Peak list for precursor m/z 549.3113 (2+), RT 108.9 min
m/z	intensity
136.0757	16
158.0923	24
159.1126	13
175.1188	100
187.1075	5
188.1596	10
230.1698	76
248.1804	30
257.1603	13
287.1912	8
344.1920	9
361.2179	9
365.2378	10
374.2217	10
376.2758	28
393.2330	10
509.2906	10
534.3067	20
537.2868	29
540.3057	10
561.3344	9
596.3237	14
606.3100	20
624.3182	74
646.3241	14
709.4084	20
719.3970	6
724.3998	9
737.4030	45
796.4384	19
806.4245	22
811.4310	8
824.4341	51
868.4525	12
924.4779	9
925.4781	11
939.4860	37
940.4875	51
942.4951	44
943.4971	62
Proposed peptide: [TMT6plex]-GSYSLSVR - secure
PTMs: a TMT 6/10/11-plex tag on the N-terminus
Formula: C45[13C]4H81N12[15N]O15
Monoisotopic mass: 1096.6080 Da
Matched intensity: 64%
Order not shown by the fragments: none
Annotated peaks:
136.0757	16	Imm-Y
158.0923	24	y1-NH3
159.1126	13	SV-CO internal
175.1188	100	y1
187.1075	5	SV internal
188.1596	10	unassigned
230.1698	76	whole tag
248.1804	30	unassigned
257.1603	13	y2-NH3
287.1912	8	b1
344.1920	9	y3-NH3
361.2179	9	y3
365.2378	10	unassigned
374.2217	10	b2
376.2758	28	unassigned
393.2330	10	unassigned
509.2906	10	a3
534.3067	20	unassigned
537.2868	29	b3
540.3057	10	precursor-H2O++
561.3344	9	y5
596.3237	14	a4
606.3100	20	b4-H2O
624.3182	74	b4
646.3241	14	unassigned
709.4084	20	a5
719.3970	6	b5-H2O
724.3998	9	y6
737.4030	45	b5
796.4384	19	a6
806.4245	22	b6-H2O
811.4310	8	y7
824.4341	51	b6
868.4525	12	unassigned
924.4779	9	unassigned
925.4781	11	unassigned
939.4860	37	unassigned
940.4875	51	unassigned
942.4951	44	unassigned
943.4971	62	unassigned

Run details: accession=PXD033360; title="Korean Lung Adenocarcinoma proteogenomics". Source species: Homo sapiens. Sample conditions: material: lung tissue; clinical group: never-smoker lung adenocarcinoma without EGFR or ALK alteration; extract: tryptic peptides, high-pH reversed-phase fraction, global proteome; fraction: 19. Protein cleavage by trypsin. Recorded with HCD fragmentation (instrument: Q Exactive).